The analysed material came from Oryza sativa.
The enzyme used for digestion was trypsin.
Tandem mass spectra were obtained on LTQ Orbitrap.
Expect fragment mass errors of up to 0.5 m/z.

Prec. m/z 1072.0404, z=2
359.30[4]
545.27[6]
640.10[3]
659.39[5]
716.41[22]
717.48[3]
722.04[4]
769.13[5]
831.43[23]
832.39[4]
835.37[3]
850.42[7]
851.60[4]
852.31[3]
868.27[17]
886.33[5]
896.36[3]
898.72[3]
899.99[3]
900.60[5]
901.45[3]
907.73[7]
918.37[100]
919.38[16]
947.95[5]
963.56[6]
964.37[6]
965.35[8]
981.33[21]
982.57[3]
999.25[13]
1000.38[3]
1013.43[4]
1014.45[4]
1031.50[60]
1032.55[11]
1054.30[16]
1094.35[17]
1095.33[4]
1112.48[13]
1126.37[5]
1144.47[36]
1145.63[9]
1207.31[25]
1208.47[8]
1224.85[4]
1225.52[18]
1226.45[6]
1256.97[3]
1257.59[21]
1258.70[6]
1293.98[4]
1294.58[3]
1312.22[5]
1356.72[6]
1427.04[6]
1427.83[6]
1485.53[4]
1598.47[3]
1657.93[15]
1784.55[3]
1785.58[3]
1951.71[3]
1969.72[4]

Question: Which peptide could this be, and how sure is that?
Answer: ESLGVGDEVLLLSDGNGELAR, 99%

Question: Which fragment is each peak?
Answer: 918.37 -> y9, 1031.50 -> y10, 1144.47 -> y11, 831.43 -> y8, 716.41 -> y7, 1257.59 -> y12, 981.33 -> b10-H2O, 1225.52 -> b12, 1094.35 -> b11-H2O, 868.27 -> b9-H2O, 919.38 -> y9 M+1, 1657.93 -> y16, 1112.48 -> b11, 1032.55 -> y10 M+1, 1145.63 -> y11 M+1, 1226.45 -> b12 M+1, 545.27 -> y5, 1427.83 -> b14, 1356.72 -> y13, 1258.70 -> y12 M+1, 769.13 -> b8-H2O, 886.33 -> b9, 659.39 -> y6, 832.39 -> y8 M+1, 1013.43 -> y10-H2O, 1095.33 -> b11-H2O M+1, 717.48 -> y7 M+1, 640.10 -> b7-H2O, 1294.58 -> b13-H2O